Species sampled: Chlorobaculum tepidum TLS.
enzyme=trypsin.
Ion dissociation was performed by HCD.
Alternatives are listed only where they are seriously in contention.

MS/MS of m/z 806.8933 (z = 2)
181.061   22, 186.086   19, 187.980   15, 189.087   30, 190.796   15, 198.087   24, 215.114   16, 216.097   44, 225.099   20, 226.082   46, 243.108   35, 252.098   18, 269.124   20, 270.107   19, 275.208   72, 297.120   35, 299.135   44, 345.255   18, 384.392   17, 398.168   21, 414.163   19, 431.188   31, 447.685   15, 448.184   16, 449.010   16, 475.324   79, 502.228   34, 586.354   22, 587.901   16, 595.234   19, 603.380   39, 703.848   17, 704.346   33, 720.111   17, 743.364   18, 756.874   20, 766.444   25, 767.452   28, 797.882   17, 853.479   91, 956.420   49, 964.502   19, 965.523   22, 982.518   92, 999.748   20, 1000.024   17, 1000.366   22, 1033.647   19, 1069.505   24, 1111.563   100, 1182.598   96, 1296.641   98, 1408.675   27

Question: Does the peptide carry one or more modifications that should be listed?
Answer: No.

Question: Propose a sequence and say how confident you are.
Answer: TSQNAEESYQSLKK 99%

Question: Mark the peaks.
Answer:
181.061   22 none, 186.086   19 NA internal, 187.980   15 none, 189.087   30 b_2, 190.796   15 none, 198.087   24 SQ-H2O internal, 215.114   16 QN-CO internal, 216.097   44 SQ internal, 225.099   20 none, 226.082   46 none, 243.108   35 QN internal, 252.098   18 none, 269.124   20 none, 270.107   19 none, 275.208   72 y_2, 297.120   35 none, 299.135   44 b_3-H2O, 345.255   18 none, 384.392   17 none, 398.168   21 none, 414.163   19 b_4-NH3, 431.188   31 b_4, 447.685   15 none, 448.184   16 none, 449.010   16 none, 475.324   79 y_4, 502.228   34 b_5, 586.354   22 y_5-NH3, 587.901   16 none, 595.234   19 none, 603.380   39 y_5, 703.848   17 y_12-H2O²⁺, 704.346   33 y_12-NH3²⁺, 720.111   17 none, 743.364   18 none, 756.874   20 none, 766.444   25 y_6, 767.452   28 none, 797.882   17 precursor-H2O²⁺, 853.479   91 y_7, 956.420   49 none, 964.502   19 y_8-H2O, 965.523   22 none, 982.518   92 y_8, 999.748   20 none, 1000.024   17 none, 1000.366   22 none, 1033.647   19 none, 1069.505   24 none, 1111.563   100 y_9, 1182.598   96 y_10, 1296.641   98 y_11, 1408.675   27 none

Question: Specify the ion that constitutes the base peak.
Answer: m/z: 1111.563 | Ion: y_9 | Description: the last 9 residues (EESYQSLKK), charge 1+

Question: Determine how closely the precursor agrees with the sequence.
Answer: Compared with the calculated m/z (806.8943), the error amounts to -1.2 ppm.

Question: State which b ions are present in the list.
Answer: b2, b4 and b5.